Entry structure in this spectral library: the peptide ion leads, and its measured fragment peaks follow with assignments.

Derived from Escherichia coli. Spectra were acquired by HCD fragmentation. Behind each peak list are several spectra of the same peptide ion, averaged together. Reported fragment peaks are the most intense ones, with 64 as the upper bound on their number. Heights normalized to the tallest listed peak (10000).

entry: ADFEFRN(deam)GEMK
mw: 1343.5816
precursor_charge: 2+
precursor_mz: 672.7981
mass: [120.081, 129.102, 147.113, 278.153, 1067.443, 130.086, 579.766, 881.379, 175.119, 101.071, 104.053, 343.162, 110.072, 464.217, 882.400, 136.076, 244.093, 141.066, 173.092, 187.071, 784.362, 377.196, 159.077, 1039.447, 215.102, 169.097, 1170.482, 766.347, 1011.451, 334.139, 441.710, 102.055, 579.241, 197.128, 112.087, 260.142, 157.134, 115.087, 735.340, 199.108, 249.124, 158.092, 419.203, 809.393, 463.180, 633.315, 491.238, 865.378, 141.102, 598.296, 201.124, 171.149, 215.139, 157.109, 185.165, 185.128, 120.090, 143.118, 186.088, 159.091, 216.098, 577.272, 244.166, 171.113]
abundance: [10000, 7144, 6533, 5093, 5044, 4741, 4431, 3767, 3303, 2673, 2649, 2539, 2467, 2426, 2284, 2194, 1727, 1567, 1559, 1516, 1403, 1271, 1170, 1161, 1115, 1094, 1033, 968, 968, 926, 809, 806, 760, 716, 670, 652, 637, 617, 571, 569, 550, 502, 496, 476, 474, 467, 454, 435, 425, 424, 406, 392, 386, 384, 368, 366, 322, 296, 293, 291, 282, 279, 263, 244]
label: ["imm. F", "y1-18", "y1", "y2", "b9", "y1-17", "y9^2", "b7", null, null, "imm. M", null, null, "y4", null, null, null, null, null, "b2", null, null, "a2", "a9", null, null, null, "b6", "y8", "b3", "y7^2", "imm. E", "y5", null, "imm. R-17", "y2-18", null, null, "y6", null, null, null, "internal FRN(deam)", null, "b4", null, null, "y7-17", null, null, null, null, null, null, null, null, null, null, null, null, null, null, null, null]
Match confidence: high, 99%

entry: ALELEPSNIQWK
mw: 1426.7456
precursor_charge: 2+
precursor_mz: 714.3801
mass: [872.462, 185.129, 157.134, 314.171, 1001.505, 215.139, 540.278, 1114.589, 461.250, 436.735, 102.055, 983.494, 225.124, 333.192, 427.256, 444.224, 197.129, 443.216, 412.219, 523.251, 201.087, 299.135, 726.357, 775.410, 1243.632, 147.113, 354.166, 384.224, 372.177, 574.335, 855.436, 201.123, 129.102, 688.378, 425.203, 398.193, 110.072, 399.261, 175.119, 296.161, 410.167, 854.451, 528.304, 709.332, 356.220, 429.246, 511.277, 556.300, 130.087, 120.081, 269.149, 244.135, 286.176, 183.150, 495.255, 698.364, 226.121, 101.072, 281.125, 1225.623, 136.076, 522.268, 200.140, 242.150]
abundance: [10000, 6455, 5396, 5171, 1750, 1636, 1421, 1345, 1226, 1155, 981, 981, 969, 939, 938, 911, 909, 903, 878, 860, 768, 768, 712, 619, 618, 600, 596, 574, 554, 544, 481, 480, 440, 437, 437, 404, 400, 397, 373, 346, 324, 320, 317, 314, 310, 307, 302, 298, 288, 280, 276, 272, 267, 266, 241, 230, 230, 229, 228, 227, 223, 210, 206, 198]
label: ["y7", "b2", "a2", "b3", "y8", null, "internal PSNIQ", "y9", "y3", "y7^2", "imm. E", "y8-18", null, "y2", "b4", "y3-17", null, null, "internal PSNI", null, null, "internal PSN", "internal PSNIQW", "y6", "y10", "y1", "internal ELE-18", null, "internal ELE", "y4", "y7-17", null, "y1-18", "y5", null, null, null, "a4", null, "b3-18", null, null, "a5", null, "internal LEL", null, null, "b5", "y1-17", null, null, null, "a3", null, null, null, null, "imm. Q", "internal PSN-18", "y10-18", null, null, null, "internal IQ"]
Match confidence: high, 99%

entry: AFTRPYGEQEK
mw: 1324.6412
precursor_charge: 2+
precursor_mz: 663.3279
mass: [147.113, 129.102, 922.442, 258.145, 130.086, 120.081, 244.166, 191.118, 894.447, 110.071, 1151.549, 476.262, 101.071, 175.119, 598.395, 1022.506, 272.161, 102.055, 1072.504, 1050.500, 254.151, 793.401, 219.113, 252.110, 171.113, 387.187, 240.134, 276.155, 207.088, 261.125, 939.469, 136.076, 850.394, 391.235, 237.091, 708.384, 230.114, 233.130, 373.224, 235.083, 332.166, 185.128, 241.131, 136.062, 447.188, 226.156, 386.204, 832.392, 418.231, 851.408, 1107.548, 704.344, 1179.549, 240.099, 732.354, 1197.560, 599.354, 736.382, 112.087, 203.086, 213.124, 187.072, 1090.530, 721.365]
abundance: [10000, 9683, 8882, 7290, 7227, 7163, 6748, 6660, 6309, 5293, 4319, 3896, 3574, 3442, 3394, 3367, 3333, 3274, 3220, 2971, 2866, 2632, 2593, 2512, 2410, 2357, 2286, 2212, 2151, 2096, 2059, 1965, 1870, 1794, 1685, 1593, 1515, 1511, 1484, 1456, 1433, 1375, 1356, 1327, 1271, 1210, 1177, 1177, 1152, 1146, 1127, 1082, 1082, 1078, 1070, 1063, 1061, 1007, 995, 992, 986, 962, 936, 854]
label: ["y1", "y1-18", "b8", "y2-18", "y1-17", "imm. F", null, "a2", "a8", null, "a10", "b4", "imm. Q", null, null, "a9", null, "imm. E", null, "b9", null, "b7", "b2", null, null, "y3-17", null, "y2", null, "internal PY", null, "imm. Y", "y7", null, null, "a6", null, "internal PY-28", null, null, null, null, null, null, "internal PYGE", null, "y3-18", null, null, "y7 isotope", "y9", null, "b10", null, null, null, null, "b6", "imm. R-17", null, null, "internal GE", null, null]
Match confidence: high, 99%